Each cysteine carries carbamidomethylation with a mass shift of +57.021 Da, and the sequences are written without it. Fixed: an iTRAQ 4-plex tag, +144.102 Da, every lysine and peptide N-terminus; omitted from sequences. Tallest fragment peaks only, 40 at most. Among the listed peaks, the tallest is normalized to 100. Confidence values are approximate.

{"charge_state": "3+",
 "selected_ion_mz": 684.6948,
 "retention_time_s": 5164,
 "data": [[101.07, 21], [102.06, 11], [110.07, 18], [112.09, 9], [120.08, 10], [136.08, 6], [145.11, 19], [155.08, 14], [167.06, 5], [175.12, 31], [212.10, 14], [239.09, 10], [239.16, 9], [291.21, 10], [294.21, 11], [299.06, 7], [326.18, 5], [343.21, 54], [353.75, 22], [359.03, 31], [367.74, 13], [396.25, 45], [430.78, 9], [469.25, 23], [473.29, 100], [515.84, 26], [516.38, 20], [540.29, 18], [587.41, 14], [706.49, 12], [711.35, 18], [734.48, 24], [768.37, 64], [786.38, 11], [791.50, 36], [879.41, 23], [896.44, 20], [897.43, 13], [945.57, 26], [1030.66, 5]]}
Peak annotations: 175.12: y1 +R; 343.21: y3 +PA; 516.38: b2 +VK; 587.41: b3 +A; 294.21: b3(2+); 734.48: b4 +F; 367.74: b4(2+); 791.50: b5 +G; 396.25: b5(2+); 945.57: b7 +PG; 473.29: b7(2+); 326.18: y3-NH3; 469.25: y5-H3PO4; 540.29: y6-H3PO4; 711.35: y8-H3PO4; 768.37: y9-H3PO4; 896.44: y10-H3PO4; 706.49: a4; 155.08: internal GP; 212.10: internal GPG; 101.07: immonium Q; 112.09: immonium R-NH3; 120.08: immonium F; 145.11: cleaved tag
Top hit: VKAFGPGLQGGNAGS(+79.97)PAR - near certain, 99%
Elemental formula: C81[13C]6H143N26[15N]2O27P
Calculated monoisotopic mass: 2051.0557 Da
Matched intensity: 74%
Taxon: Mus musculus
Observed mass: 2051.063 Da

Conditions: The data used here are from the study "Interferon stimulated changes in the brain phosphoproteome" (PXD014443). The sample originates from Mus musculus. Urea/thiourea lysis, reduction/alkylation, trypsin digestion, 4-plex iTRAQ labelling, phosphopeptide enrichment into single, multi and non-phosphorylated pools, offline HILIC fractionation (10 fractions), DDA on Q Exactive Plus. Protein digestion was performed with trypsin.